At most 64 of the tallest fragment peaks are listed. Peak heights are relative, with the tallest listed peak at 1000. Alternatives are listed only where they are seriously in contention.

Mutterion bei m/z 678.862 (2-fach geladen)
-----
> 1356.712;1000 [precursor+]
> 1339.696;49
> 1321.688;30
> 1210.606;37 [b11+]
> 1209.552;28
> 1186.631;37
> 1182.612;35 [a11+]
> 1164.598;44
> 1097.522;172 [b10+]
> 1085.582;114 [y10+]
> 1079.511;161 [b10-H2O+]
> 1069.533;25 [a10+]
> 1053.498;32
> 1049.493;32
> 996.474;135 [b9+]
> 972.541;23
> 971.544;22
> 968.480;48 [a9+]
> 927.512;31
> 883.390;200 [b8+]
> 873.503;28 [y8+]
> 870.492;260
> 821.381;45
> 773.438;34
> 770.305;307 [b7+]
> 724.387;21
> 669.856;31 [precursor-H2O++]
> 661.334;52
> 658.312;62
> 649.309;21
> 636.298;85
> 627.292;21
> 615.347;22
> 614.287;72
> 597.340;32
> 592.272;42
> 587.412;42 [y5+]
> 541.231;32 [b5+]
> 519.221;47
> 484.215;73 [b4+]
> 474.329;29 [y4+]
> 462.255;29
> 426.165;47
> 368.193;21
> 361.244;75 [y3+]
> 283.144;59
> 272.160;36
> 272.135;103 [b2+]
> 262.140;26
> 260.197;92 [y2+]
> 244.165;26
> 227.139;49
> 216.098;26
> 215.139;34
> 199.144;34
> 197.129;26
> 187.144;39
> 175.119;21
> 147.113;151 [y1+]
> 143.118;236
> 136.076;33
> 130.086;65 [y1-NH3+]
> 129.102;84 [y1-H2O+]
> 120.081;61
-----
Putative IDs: {"RDPDGNDILTIK": "99%"}
Mods: none; Formula: C57H97N17O21; Theoretical neutral mass: 1355.7045 Da; Bond coverage: 8 of 11; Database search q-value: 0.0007; Measured neutral mass: 1355.709 Da

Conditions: Biological source: Candidatus Nitrosocaldus cavascurensis. Conditions of this sample: material: cell membrane fraction; medium: freshwater medium with 1 mM ammonium chloride and 1 mM pyruvate; setting: bioreactor batch culture at 68 °C, pH 7.0; extract: n-dodecyl-beta-D-maltoside solubilized membrane proteins, blue-native PAGE gel bands. Digested with trypsin. Measured on Q Exactive HF. Peaks come from MaxQuant's processed lists, in which most multiply charged fragments are given as 1+.